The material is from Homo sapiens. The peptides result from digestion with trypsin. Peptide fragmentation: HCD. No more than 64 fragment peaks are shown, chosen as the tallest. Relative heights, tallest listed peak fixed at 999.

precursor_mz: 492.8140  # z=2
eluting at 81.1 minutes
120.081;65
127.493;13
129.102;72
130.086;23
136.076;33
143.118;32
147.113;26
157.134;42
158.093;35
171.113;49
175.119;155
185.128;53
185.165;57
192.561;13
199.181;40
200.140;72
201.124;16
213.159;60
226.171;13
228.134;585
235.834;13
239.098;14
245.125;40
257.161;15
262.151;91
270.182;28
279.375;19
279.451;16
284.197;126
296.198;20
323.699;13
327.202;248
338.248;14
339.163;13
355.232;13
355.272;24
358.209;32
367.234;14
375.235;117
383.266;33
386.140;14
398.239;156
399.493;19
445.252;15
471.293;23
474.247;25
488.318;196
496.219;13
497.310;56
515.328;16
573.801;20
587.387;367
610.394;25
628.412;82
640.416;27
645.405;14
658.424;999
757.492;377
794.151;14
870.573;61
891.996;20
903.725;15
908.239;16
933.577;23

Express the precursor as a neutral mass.
Mass (neutral) 983.613 Da, computed as (m/z − 1.00728) × 2.

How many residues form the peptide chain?
9 residues.

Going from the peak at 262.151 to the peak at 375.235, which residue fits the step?
Taking the difference yields 113.084, in agreement with leucine or isoleucine (L/I), residue mass 113.084.

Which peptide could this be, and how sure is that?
{"(+43.01)-ALVAVLLSR": 0.99}

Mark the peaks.
658.424  y6
228.134  b2
757.492  y7
587.387  y5
327.202  b3
488.318  y4
398.239  b4
175.119  y1
284.197  internal LVA
375.235  y3
262.151  y2
200.140  a2
870.573  y8
213.159  internal LV
185.165  internal LV-CO
497.310  b5
171.113  internal VA
245.125  y2-NH3
158.093  y1-NH3
383.266  internal LVAV
143.118  internal VA-CO
358.209  y3-NH3
270.182  internal VAV
640.416  y6-H2O
610.394  b6
471.293  y4-NH3
201.124  internal LS

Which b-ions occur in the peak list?
b2, b3, b4, b5 and b6.

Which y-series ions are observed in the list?
y1, y2, y3, y4, y5, y6, y7 and y8.